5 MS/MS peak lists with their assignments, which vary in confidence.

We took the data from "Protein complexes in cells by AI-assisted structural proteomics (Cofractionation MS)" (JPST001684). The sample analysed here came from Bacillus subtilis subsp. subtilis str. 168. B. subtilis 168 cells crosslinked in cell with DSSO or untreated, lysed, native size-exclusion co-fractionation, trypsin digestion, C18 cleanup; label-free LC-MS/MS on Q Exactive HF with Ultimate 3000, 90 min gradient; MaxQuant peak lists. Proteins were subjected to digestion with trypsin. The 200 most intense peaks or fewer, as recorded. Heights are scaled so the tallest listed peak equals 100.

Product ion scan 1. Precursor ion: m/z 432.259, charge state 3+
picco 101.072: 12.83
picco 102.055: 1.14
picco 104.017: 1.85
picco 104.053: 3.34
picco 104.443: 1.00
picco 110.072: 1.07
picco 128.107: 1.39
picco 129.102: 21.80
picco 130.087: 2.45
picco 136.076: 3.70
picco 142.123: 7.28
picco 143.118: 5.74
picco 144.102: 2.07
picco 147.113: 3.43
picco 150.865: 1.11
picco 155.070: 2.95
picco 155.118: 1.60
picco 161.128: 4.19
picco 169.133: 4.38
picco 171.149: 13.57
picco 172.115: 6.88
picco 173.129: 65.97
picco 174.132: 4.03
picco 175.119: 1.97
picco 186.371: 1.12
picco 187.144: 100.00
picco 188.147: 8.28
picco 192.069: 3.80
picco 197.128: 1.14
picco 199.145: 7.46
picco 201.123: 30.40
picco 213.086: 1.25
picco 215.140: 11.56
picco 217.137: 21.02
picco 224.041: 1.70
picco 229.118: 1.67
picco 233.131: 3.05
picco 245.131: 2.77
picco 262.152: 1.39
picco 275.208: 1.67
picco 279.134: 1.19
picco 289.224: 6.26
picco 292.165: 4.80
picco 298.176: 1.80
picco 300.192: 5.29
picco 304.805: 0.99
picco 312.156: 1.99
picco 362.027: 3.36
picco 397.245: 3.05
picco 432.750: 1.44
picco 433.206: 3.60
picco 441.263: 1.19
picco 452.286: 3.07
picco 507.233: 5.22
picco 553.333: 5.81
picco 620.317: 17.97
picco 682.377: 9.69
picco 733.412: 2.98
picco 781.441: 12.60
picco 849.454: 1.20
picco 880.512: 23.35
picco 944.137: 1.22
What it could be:
1. TITVVVETYK(+14.02)K (0.65)
2. TITVVVETYKK(+14.02) (0.25)
Positional isomers that this scan does not fully resolve.
Peak annotations (top candidate): immonium E at 102.055 | y1-H2O at 129.102 | y1-NH3 at 130.087 | immonium Y at 136.076 | y1 at 147.113 | a2 at 187.144 | a2+i at 188.147 | b2-H2O at 197.128 | b2 at 215.140 | y2 at 289.224 | b3-H2O at 298.176 | int(TVV) at 300.192 | b4-H2O at 397.245 | y3 at 452.286 | y4 at 553.333 | y5 at 682.377 | y6 at 781.441 | y7 at 880.512

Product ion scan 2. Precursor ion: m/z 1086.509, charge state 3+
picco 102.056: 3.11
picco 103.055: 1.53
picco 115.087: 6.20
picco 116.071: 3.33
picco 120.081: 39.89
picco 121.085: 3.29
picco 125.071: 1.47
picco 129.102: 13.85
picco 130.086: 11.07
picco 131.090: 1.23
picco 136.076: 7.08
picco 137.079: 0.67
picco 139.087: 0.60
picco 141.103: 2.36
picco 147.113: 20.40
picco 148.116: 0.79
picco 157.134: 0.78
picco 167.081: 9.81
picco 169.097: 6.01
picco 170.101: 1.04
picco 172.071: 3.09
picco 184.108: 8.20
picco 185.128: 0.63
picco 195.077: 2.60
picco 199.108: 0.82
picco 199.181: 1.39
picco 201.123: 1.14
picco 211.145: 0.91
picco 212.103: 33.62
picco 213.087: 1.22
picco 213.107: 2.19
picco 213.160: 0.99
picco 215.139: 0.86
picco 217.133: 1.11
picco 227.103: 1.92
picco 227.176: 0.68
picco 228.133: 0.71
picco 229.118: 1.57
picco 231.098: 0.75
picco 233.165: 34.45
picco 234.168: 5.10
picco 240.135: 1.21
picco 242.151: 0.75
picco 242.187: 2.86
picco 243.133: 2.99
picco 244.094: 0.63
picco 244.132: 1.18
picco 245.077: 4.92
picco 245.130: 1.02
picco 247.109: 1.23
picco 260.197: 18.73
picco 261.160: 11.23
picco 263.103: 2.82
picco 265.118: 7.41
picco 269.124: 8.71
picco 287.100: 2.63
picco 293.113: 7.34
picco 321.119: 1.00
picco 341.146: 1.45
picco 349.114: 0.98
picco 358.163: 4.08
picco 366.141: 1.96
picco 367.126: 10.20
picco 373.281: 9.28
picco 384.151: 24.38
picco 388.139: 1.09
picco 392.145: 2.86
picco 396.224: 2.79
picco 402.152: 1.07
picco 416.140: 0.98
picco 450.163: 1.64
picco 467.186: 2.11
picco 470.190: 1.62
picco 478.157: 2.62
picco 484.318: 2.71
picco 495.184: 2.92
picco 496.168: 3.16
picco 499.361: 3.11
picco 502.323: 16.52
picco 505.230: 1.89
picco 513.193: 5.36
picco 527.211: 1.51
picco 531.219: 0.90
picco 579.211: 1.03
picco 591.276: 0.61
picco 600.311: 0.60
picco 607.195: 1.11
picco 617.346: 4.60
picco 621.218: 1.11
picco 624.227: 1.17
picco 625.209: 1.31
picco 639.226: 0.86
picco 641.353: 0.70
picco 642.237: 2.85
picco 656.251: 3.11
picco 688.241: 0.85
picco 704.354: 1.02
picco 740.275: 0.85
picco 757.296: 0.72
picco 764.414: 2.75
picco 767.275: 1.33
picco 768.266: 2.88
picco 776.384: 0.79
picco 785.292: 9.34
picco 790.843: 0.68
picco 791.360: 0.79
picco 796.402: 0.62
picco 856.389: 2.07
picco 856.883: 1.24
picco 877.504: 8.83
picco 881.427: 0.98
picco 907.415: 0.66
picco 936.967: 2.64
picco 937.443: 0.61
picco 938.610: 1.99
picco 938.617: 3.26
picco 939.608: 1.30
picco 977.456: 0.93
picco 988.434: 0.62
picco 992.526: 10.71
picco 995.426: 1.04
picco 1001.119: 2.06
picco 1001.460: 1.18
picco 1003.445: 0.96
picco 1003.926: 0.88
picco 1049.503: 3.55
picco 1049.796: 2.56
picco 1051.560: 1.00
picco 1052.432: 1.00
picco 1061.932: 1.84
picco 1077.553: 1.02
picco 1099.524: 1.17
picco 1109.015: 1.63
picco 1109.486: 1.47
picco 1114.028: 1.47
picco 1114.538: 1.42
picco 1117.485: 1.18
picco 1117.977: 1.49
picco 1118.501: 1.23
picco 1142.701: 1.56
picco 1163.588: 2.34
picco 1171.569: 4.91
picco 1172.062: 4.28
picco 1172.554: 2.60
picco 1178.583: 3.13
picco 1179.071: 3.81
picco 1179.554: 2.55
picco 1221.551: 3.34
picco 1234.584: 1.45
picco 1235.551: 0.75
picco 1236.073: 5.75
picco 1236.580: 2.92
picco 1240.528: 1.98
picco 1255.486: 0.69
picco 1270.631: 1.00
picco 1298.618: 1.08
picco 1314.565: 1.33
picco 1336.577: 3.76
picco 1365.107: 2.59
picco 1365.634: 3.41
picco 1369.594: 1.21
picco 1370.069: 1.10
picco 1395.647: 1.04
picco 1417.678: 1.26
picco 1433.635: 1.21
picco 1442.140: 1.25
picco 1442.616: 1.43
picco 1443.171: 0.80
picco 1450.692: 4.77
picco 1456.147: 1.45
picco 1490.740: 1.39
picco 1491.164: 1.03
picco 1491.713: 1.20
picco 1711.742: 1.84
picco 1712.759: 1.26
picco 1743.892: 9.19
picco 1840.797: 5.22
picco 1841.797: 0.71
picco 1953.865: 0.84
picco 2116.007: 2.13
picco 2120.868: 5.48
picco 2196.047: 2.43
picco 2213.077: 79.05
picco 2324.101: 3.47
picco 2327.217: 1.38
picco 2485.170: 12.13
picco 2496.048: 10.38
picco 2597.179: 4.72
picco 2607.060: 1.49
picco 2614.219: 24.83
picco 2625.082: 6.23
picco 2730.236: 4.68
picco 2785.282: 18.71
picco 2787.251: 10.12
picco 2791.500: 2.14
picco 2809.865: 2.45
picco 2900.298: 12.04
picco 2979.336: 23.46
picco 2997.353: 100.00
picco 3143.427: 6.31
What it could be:
1. IFPNGDE(+14.02)EEPNEEGLRFYDDLFDELLK (0.55)
2. IFPNGDEE(+14.02)EPNEEGLRFYDDLFDELLK (0.20)
3. IFPNGD(+14.02)EEEPNEEGLRFYDDLFDELLK (0.10)
Positional isomers that this scan does not fully resolve.
Peak annotations (top candidate): immonium E at 102.056 | immonium F at 120.081 | immonium F+i at 121.085 | y1-H2O at 129.102 | y1-NH3 at 130.086 | y1-NH3+i at 131.090 | immonium Y at 136.076 | immonium Y+i at 137.079 | y1 at 147.113 | y1+i at 148.116 | int(NG) at 172.071 | int(PN-CO) at 184.108 | int(EP-CO) at 199.108 | int(LL-CO) at 199.181 | int(DL-CO) at 201.123 | int(PN) at 212.103 | int(PN)+i at 213.107 | int(EL-CO) at 215.139 | int(FP-CO) at 217.133 | int(EP) at 227.103 | int(LL) at 227.176 | int(DL) at 229.118 | a2 at 233.165 | a2+i at 234.168 | y2-H2O at 242.187 | int(EL) at 243.133 | int(NE) at 244.094 | int(DE) at 245.077 | int(FP) at 245.130 | y2 at 260.197 | b2 at 261.160 | int(FD) at 263.103 | int(PNG) at 269.124 | int(NGD) at 287.100 | int(EPN) at 341.146 | int(DEL) at 358.163 | y3 at 373.281 | int(PNGD) at 384.151 | int(FDE) at 392.145 | int(E(+14.02)EE) at 402.152 | int(EEPN) at 470.190 | y4-H2O at 484.318 | y4 at 502.323 | int(LFDE) at 505.230 | int(PNGDE(+14.02)) at 527.211 | y5 at 617.346 | int(PNGDE(+14.02)E) at 656.251 | y6 at 764.414 | y7 at 877.504 | y15(2+) at 936.967 | y8 at 992.526 | y17-H2O(2+) at 1049.503 | y19(2+) at 1171.569 | y19(2+)+i at 1172.062 | y19(2+)+2i at 1172.554 | y20(2+) at 1236.073 | y20(2+)+i at 1236.580 | y10 at 1270.631 | y21-H2O(2+) at 1298.618 | y22(2+) at 1365.107 | b23-H2O(2+) at 1369.594 | b23-NH3(2+) at 1370.069 | y11 at 1417.678 | y24-NH3(2+) at 1442.140 | b25-NH3(2+) at 1491.164 | y14 at 1743.892 | y17 at 2116.007 | y18-NH3 at 2196.047 | y18 at 2213.077 | y19-H2O at 2324.101 | y21-NH3 at 2597.179 | y21 at 2614.219 | y24 at 2900.298 | y25-H2O at 2979.336 | y25 at 2997.353

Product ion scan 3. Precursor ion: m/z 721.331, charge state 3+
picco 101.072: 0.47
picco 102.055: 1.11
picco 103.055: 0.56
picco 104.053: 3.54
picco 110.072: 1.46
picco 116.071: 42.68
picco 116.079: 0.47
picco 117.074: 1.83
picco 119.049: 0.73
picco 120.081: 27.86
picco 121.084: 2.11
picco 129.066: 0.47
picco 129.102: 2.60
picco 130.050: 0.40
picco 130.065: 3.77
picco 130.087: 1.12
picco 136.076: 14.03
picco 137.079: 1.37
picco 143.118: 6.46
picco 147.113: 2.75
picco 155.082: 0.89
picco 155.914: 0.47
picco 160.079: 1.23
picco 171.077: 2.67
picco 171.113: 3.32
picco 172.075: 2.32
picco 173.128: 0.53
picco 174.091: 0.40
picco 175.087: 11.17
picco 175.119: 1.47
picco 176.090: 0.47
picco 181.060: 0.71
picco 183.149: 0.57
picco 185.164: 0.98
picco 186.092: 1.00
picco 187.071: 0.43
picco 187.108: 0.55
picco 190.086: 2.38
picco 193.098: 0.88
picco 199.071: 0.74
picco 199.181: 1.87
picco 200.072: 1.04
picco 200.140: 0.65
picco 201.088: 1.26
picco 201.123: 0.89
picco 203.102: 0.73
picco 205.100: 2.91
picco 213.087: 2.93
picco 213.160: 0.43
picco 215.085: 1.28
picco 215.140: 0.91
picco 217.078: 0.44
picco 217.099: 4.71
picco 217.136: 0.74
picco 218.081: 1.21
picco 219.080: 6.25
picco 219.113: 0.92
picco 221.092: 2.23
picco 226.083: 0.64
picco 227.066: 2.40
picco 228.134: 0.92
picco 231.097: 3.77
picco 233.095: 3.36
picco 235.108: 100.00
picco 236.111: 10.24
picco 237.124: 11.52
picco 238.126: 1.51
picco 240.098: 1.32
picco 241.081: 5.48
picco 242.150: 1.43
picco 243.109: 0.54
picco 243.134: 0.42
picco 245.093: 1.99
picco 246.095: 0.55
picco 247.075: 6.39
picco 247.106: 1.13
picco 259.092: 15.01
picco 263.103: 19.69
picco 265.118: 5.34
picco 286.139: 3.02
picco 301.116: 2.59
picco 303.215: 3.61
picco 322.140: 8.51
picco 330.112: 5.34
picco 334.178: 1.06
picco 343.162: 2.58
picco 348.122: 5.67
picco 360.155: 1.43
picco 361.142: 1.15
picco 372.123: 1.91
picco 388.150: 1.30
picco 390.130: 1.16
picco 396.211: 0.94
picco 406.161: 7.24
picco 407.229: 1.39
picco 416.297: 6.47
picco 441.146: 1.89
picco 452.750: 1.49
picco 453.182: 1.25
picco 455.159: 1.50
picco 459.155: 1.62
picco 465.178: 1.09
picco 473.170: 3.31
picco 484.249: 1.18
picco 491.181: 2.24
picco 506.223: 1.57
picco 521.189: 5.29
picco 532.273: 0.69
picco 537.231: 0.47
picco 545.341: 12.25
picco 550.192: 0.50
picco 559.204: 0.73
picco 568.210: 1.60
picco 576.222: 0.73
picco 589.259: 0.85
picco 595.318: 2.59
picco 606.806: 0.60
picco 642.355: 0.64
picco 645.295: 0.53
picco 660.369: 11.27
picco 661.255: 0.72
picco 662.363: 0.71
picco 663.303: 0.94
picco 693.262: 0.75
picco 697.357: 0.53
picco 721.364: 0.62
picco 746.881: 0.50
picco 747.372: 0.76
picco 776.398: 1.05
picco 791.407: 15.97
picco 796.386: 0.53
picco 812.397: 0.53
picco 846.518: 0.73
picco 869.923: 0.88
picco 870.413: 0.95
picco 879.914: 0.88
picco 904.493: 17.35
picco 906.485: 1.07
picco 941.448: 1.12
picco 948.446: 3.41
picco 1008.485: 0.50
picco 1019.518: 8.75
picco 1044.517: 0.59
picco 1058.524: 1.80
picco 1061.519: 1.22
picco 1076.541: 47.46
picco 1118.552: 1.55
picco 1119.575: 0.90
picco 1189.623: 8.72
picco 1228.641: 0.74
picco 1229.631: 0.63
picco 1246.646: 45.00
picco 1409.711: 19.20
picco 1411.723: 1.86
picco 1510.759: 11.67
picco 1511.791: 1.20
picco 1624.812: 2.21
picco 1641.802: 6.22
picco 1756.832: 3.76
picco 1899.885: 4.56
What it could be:
1. DFE(+14.02)DMTYGLGDLMDELRK (0.90)
Peak annotations: immonium E at 102.055 | immonium M at 104.053 | immonium F at 120.081 | immonium F+i at 121.084 | y1-H2O at 129.102 | y1-NH3 at 130.087 | immonium Y at 136.076 | immonium Y+i at 137.079 | int(GL-CO) at 143.118 | y1 at 147.113 | int(GL) at 171.113 | int(YG-CO) at 193.098 | y3-NH3(2+) at 200.140 | int(MT-CO) at 205.100 | int(MT-H2O) at 215.085 | int(EL-CO) at 215.140 | int(DM-CO) at 219.080 | int(YG) at 221.092 | int(GLG) at 228.134 | int(E(+14.02)D-CO) at 231.097 | int(MT) at 233.095 | a2 at 235.108 | a2+i at 236.111 | int(TY-CO) at 237.124 | int(TY-CO)+i at 238.126 | int(E(+14.02)D-H2O) at 241.081 | int(EL) at 243.134 | b2-H2O at 245.093 | b2-H2O+i at 246.095 | int(DM) at 247.075 | int(E(+14.02)D) at 259.092 | b2 at 263.103 | int(TY) at 265.118 | int(LGD) at 286.139 | y2 at 303.215 | int(TYG) at 322.140 | int(DMT-H2O) at 330.112 | int(YGL) at 334.178 | int(GLGD) at 343.162 | int(DMT) at 348.122 | b3-H2O at 388.150 | y6(2+) at 396.211 | b3 at 406.161 | y3 at 416.297 | y7(2+) at 452.750 | int(MTYG) at 453.182 | int(E(+14.02)DMT) at 491.181 | b4 at 521.189 | y4 at 545.341 | y10(2+) at 595.318 | y5-H2O at 642.355 | y5 at 660.369 | y13-H2O(2+) at 746.881 | y13-NH3(2+) at 747.372 | y6 at 791.407 | y14-H2O(2+) at 812.397 | y7 at 904.493 | y16-H2O(2+) at 941.448 | y8 at 1019.518 | y9-H2O at 1058.524 | y9 at 1076.541 | y10 at 1189.623 | y11-H2O at 1228.641 | y11 at 1246.646 | y12 at 1409.711 | y13 at 1510.759 | y14 at 1641.802 | y15 at 1756.832 | y16 at 1899.885

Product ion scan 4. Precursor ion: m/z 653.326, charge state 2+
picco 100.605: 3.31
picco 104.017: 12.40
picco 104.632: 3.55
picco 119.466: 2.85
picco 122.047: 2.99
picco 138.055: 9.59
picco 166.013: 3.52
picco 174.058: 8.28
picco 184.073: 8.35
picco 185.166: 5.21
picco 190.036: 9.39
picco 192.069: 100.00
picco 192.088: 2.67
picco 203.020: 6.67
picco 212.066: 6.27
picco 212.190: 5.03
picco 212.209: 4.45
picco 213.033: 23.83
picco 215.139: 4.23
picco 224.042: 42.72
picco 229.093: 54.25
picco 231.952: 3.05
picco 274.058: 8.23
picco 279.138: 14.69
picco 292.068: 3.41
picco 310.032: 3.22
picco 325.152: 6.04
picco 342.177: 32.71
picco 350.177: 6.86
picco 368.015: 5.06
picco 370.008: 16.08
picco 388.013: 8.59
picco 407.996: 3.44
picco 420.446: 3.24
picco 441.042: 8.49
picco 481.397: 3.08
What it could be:
1. NNILSQASQAM(+15.99)L (0.50)
Peak annotations: b2-NH3 at 212.066 | y2-CH4SO at 215.139 | b2 at 229.093 | y2 at 279.138 | b3-NH3 at 325.152 | b3 at 342.177 | y3 at 350.177

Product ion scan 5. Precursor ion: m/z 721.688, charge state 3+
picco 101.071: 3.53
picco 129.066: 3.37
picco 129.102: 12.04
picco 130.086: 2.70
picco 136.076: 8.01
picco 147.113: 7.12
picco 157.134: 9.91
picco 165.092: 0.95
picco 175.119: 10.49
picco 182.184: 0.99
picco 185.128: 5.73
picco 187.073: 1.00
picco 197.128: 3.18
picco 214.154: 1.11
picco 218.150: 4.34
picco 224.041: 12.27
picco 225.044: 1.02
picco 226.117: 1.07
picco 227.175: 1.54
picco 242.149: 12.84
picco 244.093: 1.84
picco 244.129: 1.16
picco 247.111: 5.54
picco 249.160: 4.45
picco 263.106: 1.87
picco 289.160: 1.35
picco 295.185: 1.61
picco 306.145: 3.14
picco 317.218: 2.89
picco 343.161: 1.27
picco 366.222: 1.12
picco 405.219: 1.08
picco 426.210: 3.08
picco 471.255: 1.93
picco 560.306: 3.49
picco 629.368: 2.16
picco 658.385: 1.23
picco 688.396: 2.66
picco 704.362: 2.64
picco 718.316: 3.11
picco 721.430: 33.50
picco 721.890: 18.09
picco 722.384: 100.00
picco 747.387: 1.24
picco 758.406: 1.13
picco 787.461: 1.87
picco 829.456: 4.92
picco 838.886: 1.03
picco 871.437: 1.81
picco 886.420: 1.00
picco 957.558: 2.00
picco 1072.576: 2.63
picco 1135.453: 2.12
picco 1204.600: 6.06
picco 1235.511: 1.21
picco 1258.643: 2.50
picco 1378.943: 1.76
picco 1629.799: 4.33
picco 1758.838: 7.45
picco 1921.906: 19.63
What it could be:
1. GAIYEGRPN(+0.98)GMNDVKNEVAK (0.90)
Peak annotations: a2 at 101.071 | b2 at 129.066 | y1-H2O at 129.102 | y1-NH3 at 130.086 | immonium Y at 136.076 | y1 at 147.113 | int(AI-CO) at 157.134 | int(AI) at 185.128 | int(EG) at 187.073 | a3 at 214.154 | y2 at 218.150 | b3 at 242.149 | int(NE) at 244.093 | y3 at 317.218 | int(NEV) at 343.161 | int(GRPN(+0.98)) at 426.210 | int(VKNE) at 471.255 | y5 at 560.306 | y6 at 688.396 | b7 at 747.387 | y7 at 787.461 | y11 at 1204.600 | y15 at 1629.799 | y16 at 1758.838 | y17 at 1921.906